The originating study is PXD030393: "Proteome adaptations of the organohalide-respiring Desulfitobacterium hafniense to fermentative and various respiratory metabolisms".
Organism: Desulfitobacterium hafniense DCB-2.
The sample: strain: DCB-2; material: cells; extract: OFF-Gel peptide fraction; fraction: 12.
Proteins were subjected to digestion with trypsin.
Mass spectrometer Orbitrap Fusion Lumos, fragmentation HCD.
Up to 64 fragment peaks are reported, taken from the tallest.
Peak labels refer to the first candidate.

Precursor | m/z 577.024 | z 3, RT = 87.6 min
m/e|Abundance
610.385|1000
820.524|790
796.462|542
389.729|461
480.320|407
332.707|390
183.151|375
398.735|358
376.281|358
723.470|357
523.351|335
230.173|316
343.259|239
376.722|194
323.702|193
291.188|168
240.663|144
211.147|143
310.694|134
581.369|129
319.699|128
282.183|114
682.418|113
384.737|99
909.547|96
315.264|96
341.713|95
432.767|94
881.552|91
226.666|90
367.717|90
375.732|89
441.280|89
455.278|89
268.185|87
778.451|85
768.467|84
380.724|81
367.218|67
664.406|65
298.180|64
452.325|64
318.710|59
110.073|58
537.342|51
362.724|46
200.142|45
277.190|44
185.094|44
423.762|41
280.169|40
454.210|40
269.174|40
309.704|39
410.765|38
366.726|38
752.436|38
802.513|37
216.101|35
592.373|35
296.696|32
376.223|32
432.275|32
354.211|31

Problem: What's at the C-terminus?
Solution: That is lysine (K).

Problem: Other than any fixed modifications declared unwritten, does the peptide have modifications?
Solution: Yes; a TMT 6/10/11-plex tag on the N-terminus and a TMT 6/10/11-plex tag on K11.

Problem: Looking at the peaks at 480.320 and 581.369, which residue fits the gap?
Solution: The match is threonine (T): gap 101.049, residue mass 101.048.

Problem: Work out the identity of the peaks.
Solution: y1+ +K[TMT6plex] 376.281; y2+ +F 523.351; y3+ +S 610.385; y4+ +L 723.470; y5+ +P 820.524; y5++ 410.765; b1+ +[TMT6plex]-I 343.259; b2+ +H 480.320; b2++ 240.663; b3+ +T 581.369; b3++ 291.188; b4+ +T 682.418; b4++ 341.713; b5+ +N 796.462; b5++ 398.735; b6+ +I 909.547; b6++ 455.278; y3-H2O+ 592.373; y5-H2O+ 802.513; b3-H2O++ 282.183; b4-H2O+ 664.406; b4-H2O++ 332.707; b5-H2O+ 778.451; b5-H2O++ 389.729; a1+ 315.264; a2+ 452.325; a5+ 768.467; a6+ 881.552; internal IP-CO 183.151; internal IP 211.147; internal TN 216.101; internal PLS-H2O 280.169; internal PLS 298.180; internal HTTN 454.210; H immonium 110.073; cleaved tag 230.173

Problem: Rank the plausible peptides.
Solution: [TMT6plex]-IHTTNIPLSFK[TMT6plex]
P(correct): 99%